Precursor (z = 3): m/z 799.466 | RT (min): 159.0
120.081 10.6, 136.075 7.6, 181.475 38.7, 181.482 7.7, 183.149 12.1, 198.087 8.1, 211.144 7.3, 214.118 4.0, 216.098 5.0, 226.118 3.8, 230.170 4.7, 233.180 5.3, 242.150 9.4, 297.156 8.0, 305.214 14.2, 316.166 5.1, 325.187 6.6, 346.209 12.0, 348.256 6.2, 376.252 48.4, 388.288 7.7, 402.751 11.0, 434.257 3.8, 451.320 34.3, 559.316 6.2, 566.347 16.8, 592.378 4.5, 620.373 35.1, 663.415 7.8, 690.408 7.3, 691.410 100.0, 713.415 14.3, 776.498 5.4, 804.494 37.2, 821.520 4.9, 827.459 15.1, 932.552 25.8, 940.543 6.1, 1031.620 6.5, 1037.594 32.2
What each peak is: b4 at 691.410, b1 at 376.252, b5 at 804.494, b3 at 620.373, y1 at 451.320, y6 at 1037.594, b6 at 932.552, y2 at 566.347, y4 at 827.459, y3 at 713.415, tag ion at 305.214, int(LP-CO) at 183.149, imm(F) at 120.081, int(LQ) at 242.150, int(NT-H2O) at 198.087, a4 at 663.415, int(LP) at 211.144, int(PLN) at 325.187, b7 at 1031.620, a1 at 348.256, y5 at 940.543, a5 at 776.498, int(PFA) at 316.166, int(NT) at 216.098, a3 at 592.378, int(VN) at 214.118
Call: (+304.21)-APFALQVNTLPLNFDK(+304.21)
How sure: 99%
Modified residues: a TMTpro tag on the N-terminus and a TMTpro tag on K16 | Intensity explained: 79% | Cleavages seen: 12 of 15 | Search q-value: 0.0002 | Protein match: Pregnancy zone protein (Pzp, Q61838) | Order taken from the database: P2-F3, N8-L10

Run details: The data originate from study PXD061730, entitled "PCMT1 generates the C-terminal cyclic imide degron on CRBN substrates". The study's record names Homo sapiens and Mus musculus. Recorded for this sample: run type: fraction series; material: hippocampus; tmt channels: wild type and Crbn knockout mice (4 each); fraction: 10. Digestion was done with trypsin. Fragmentation: HCD; instrument: Orbitrap Eclipse.